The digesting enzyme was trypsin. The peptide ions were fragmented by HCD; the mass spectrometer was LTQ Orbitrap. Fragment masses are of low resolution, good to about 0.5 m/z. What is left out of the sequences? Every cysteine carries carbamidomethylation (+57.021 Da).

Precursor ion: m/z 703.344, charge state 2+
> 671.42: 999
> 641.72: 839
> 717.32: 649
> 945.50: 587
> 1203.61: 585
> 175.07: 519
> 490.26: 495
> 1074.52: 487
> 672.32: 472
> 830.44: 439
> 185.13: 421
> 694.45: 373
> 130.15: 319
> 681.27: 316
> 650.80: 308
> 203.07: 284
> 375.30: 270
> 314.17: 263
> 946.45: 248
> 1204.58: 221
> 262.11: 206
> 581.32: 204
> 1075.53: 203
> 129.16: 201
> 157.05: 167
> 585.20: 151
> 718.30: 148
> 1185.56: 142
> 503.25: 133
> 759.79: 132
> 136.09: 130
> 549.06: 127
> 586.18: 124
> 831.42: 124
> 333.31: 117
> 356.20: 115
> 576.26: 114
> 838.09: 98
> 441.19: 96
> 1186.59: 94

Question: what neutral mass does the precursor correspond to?
Neutral mass = 2 × (m/z − 1.00728) = 1404.673 Da.

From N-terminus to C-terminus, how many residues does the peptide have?
It has 12 residues.

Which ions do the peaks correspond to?
y2 +SR 262.11, y3 +I 375.30, y4 +D 490.26, y6 +NI 717.32, y7 +L 830.44, y8 +D 945.50, y9 +E 1074.52, y10 +E 1203.61, b2 +TT 203.07, b5 +EED 576.26, y1-H2O 157.05, y10-H2O 1185.56, b2-H2O 185.13, b3-H2O 314.17, y1 or a2 175.07, precursor-H2O(2+) 694.45, y6 13C 718.30, y7 13C 831.42, y8 13C 946.45, y9 13C 1075.53, y10-H2O 13C 1186.59, y10 13C 1204.58

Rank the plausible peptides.
TTEEDLNIDISR [very high]

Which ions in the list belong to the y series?
y2, y3, y4, y6, y7, y8, y9 and y10.